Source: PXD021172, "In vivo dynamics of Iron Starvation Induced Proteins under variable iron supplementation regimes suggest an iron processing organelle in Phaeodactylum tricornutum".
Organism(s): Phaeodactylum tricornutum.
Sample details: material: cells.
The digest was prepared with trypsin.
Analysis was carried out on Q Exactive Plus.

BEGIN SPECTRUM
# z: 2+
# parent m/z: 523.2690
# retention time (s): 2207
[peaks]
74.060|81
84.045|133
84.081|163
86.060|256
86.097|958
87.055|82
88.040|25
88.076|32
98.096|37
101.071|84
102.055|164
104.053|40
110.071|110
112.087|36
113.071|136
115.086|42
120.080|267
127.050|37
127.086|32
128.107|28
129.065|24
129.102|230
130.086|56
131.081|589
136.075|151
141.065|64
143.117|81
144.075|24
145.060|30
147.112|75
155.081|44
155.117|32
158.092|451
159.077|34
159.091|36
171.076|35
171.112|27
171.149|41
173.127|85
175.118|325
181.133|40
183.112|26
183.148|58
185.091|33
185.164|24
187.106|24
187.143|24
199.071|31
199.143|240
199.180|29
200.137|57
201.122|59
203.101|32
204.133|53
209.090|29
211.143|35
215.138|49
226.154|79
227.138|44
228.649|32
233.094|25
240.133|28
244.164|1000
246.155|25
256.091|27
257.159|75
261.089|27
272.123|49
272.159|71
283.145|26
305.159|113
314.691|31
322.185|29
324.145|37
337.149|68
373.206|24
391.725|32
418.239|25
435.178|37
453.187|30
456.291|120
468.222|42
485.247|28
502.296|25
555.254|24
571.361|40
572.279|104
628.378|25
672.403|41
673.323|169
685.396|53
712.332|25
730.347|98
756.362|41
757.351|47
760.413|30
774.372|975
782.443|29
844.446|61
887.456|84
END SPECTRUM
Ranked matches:
1. [Carbamidomethyl]-TITTSYFR - 85%
2. something else - 15%
Chemical formula: C47H72N12O15
Calculated mass: 1044.5240 Da
Bond coverage: 7 of 7
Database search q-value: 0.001
Observed mass: 1044.523 Da
Peaks accounted for: 175.118 = y1 | 322.185 = y2 | 485.247 = y3 | 572.279 = y4 | 673.323 = y5 | 774.372 = y6 | 887.456 = y7 | 159.077 = b1 | 272.159 = b2 | 373.206 = b3 | 158.092 = y1-NH3 | 305.159 = y2-NH3 | 468.222 = y3-NH3 | 555.254 = y4-NH3 | 756.362 = y6-H2O | 757.351 = y6-NH3 | 131.081 = a1 | 244.164 = a2 | 185.091 = internal-TT-H2O | 187.143 = internal-IT-CO | 203.101 = internal-TT | 215.138 = internal-IT | 74.060 = imm. T | 86.097 = imm. L/I | 112.087 = imm. R-NH3 | 120.080 = imm. F | 136.075 = imm. Y